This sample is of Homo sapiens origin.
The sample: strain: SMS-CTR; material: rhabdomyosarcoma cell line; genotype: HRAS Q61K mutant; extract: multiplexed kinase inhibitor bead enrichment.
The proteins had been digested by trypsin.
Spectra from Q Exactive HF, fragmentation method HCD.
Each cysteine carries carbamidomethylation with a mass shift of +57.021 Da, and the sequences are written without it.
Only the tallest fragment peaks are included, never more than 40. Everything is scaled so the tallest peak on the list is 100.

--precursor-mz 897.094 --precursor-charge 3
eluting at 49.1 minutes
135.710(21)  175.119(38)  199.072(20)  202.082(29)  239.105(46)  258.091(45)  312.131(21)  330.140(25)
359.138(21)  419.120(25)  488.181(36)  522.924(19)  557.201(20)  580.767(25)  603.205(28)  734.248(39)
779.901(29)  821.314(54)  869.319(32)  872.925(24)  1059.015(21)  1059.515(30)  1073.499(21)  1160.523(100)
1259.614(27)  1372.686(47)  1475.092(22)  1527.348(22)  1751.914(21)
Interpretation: NSQSGVDSGIGESVLVSSGTHTVNSDR (good)
PTMs: none
Formula: C107H177N35O46
Share of listed intensity explained: 48%
Cleavages seen: 10 of 26
Taxon: Homo sapiens
Assignments: 175.119: y1, 202.082: b2, 312.131: b3-18, 330.140: b3, 580.767: y11^2, 779.901: y15^2, 872.925: y17^2, 1059.015: y21^2, 1059.515: y21^2+i, 1073.499: y10, 1160.523: y11, 1259.614: y12, 1372.686: y13